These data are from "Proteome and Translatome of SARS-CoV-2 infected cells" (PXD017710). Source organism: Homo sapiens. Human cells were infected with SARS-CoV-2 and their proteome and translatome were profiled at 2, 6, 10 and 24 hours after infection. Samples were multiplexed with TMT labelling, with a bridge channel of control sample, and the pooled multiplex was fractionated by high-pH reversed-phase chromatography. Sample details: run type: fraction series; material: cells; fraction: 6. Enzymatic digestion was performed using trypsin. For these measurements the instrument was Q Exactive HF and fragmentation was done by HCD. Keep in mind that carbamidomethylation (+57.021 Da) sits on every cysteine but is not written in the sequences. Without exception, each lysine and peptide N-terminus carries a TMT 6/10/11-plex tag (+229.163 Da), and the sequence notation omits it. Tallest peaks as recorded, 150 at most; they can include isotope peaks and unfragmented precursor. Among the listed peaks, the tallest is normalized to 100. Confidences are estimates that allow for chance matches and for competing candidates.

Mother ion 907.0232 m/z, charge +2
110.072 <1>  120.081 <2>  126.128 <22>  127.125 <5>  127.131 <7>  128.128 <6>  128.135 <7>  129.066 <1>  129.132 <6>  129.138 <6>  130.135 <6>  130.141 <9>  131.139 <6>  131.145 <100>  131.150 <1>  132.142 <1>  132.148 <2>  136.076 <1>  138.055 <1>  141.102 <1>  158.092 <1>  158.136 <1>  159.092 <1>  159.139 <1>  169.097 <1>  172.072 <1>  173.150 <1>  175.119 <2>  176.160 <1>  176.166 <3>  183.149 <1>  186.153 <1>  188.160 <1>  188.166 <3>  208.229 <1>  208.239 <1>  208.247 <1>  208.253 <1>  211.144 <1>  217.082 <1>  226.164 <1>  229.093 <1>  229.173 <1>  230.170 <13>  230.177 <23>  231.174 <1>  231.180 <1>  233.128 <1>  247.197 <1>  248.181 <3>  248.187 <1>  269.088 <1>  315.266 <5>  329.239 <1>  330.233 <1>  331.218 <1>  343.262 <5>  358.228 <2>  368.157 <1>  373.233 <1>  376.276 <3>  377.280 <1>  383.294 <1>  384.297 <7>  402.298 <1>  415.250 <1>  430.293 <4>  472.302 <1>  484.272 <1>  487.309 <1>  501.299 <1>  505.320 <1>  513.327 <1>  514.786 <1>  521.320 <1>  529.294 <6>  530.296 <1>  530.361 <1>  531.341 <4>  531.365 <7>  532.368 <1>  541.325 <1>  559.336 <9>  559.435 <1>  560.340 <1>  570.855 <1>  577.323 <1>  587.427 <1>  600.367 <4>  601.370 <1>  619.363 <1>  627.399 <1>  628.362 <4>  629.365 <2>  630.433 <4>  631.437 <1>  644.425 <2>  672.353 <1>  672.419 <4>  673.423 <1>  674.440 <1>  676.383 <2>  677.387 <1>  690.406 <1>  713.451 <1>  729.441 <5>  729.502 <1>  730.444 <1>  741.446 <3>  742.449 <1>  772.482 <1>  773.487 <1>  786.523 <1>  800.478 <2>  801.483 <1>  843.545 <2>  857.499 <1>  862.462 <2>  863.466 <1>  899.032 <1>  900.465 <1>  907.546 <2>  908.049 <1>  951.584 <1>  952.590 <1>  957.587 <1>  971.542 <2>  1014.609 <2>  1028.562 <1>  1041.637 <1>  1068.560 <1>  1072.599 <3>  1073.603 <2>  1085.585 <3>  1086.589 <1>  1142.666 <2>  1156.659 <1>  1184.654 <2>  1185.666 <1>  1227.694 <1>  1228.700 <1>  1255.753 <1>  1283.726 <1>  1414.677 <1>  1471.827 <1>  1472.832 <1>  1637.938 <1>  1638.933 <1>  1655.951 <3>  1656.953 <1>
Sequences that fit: {"QGNVLPLWGNEK": "confident"}
Modifications: only the fixed ones
Chemical formula: C77[13C]8H135N19[15N]2O22
Matched intensity: 59%
Cleavages seen: 10 of 11
From protein: Pre-mRNA-splicing factor 38B (PRPF38B, Q5VTL8)
Location: 43-54
Labelled peaks:
  376.276 y1
  505.320 y2
  619.363 y3
  676.383 y4
  862.462 y5
  1072.599 y7
  358.228 b1
  415.250 b2
  529.294 b3
  628.362 b4
  741.446 b5
  951.584 b7
  487.309 y2-H2O
  330.233 a1
  501.299 a3
  600.367 a4
  713.451 a5
  159.092 imm(W)
  230.170 tag ion
  126.128 tag reporter
  127.125 tag reporter
  127.131 tag reporter
  128.128 tag reporter
  128.135 tag reporter
  129.132 tag reporter
  129.138 tag reporter
  130.135 tag reporter
  130.141 tag reporter
  131.139 tag reporter
  131.145 tag reporter
  131.150 tag reporter
  132.142 tag reporter iso1
  132.148 tag reporter iso1
  231.174 tag ion iso1
  377.280 y1 iso1
  530.296 b3 iso1
  601.370 a4 iso1
  629.365 b4 iso1
  677.387 y4 iso1
  742.449 b5 iso1
  863.466 y5 iso1
  1073.603 y7 iso1